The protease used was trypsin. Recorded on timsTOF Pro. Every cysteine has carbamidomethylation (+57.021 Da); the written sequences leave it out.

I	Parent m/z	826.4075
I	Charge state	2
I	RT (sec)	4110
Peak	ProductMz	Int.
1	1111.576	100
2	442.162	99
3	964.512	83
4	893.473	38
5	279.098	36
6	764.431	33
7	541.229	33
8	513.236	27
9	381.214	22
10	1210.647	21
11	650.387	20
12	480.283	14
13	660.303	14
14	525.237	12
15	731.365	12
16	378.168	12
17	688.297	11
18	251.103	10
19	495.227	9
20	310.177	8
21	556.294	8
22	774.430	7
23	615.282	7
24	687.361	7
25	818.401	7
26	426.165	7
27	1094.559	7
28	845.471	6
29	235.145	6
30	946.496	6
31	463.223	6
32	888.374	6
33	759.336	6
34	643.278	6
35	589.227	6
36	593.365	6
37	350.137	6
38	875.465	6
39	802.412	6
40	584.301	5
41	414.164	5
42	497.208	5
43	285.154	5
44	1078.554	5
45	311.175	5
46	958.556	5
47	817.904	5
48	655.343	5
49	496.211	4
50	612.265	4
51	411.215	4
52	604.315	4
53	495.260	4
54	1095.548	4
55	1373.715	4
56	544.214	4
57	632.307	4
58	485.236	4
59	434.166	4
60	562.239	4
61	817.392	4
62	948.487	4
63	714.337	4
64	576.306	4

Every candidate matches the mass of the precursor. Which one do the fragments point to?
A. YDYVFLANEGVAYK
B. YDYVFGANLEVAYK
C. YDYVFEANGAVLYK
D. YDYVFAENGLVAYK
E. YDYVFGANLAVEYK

Best fit: D

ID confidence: 0.99
Peak identities: 1111.58 (y10), 442.16 (b3), 964.51 (y9), 893.47 (y8), 279.10 (b2), 764.43 (y7), 541.23 (b4), 513.24 (a4), 381.21 (y3), 1210.65 (y11), 650.39 (y6), 480.28 (y4), 660.30 (a5), 525.24 (int DYVF), 378.17 (int DYV), 688.30 (b5), 251.10 (a2), 310.18 (y2), 556.29 (y10²⁺), 687.36 (y12²⁺), 1094.56 (y10-NH3), 946.50 (y9-H2O), 888.37 (b7), 759.34 (b6), 593.37 (y5), 875.47 (y8-H2O), 414.16 (a3), 285.15 (int NGL), 1373.72 (y12), 817.39 (p-H2O²⁺)